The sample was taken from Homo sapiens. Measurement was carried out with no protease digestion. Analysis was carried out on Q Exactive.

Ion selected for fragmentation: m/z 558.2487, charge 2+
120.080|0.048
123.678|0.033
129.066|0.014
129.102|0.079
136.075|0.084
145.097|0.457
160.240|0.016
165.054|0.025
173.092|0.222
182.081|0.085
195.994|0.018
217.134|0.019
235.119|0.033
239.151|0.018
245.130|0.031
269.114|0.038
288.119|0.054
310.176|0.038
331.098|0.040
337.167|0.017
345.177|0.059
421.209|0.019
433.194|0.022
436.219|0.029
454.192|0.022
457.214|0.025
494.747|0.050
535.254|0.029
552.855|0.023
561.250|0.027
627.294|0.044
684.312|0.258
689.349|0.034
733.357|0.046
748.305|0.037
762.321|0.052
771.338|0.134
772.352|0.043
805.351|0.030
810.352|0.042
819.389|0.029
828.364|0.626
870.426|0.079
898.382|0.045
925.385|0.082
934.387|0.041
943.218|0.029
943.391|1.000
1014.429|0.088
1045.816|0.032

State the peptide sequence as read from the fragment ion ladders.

The precursor at m/z 558.2487 with charge 2+ has a neutral mass of 1114.483 Da.

y series read C-terminus first; origin at water plus a proton (19.018):
y1 182.081: +163.063 = Y
y2 269.114: +87.033 = S
y? 627.294: +358.180 = an unresolved gap
y? 684.312: +57.018 = G
y? 771.338: +87.026 = S
y? 828.364: +57.026 = G
y? 943.391: +115.027 = D
y? 1014.429: +71.038 = A
Gap from the last y ion to MH+: 101.06 = T

b series read N-terminus first; origin at a proton (1.007):
b2 173.092: +172.085 = a mass that would fit A + T
b3 288.119: +115.027 = D
b? 748.305: +460.186 = an unresolved gap
Subtract the last b ion from the whole peptide (MH+, less water): 349.17 = an unresolved gap

Between the cleavages of b 748.305 and y 627.294, by the precursor mass: 259.10 = a mass that would fit C + R, or M + Q
Between the cleavages of b 748.305 and y 269.114, by the precursor mass: 99.08 = V

Result: TADGSG[259.10 Da]VSY, incomplete where a mass is shown.

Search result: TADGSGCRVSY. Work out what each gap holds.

CR weighs 259.110, for the gap of 259.10.
Whole peptide: calculated 1114.471 Da, measured 1114.483.

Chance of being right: 99%
Ions assigned: 136.075 imm. Y; 145.097 a2; 173.092 b2; 182.081 y1; 269.114 y2; 288.119 b3; 627.294 y5; 684.312 y6; 748.305 b8; 771.338 y7; 810.352 y8-H2O; 828.364 y8; 925.385 y9-H2O; 943.391 y9; 1014.429 y10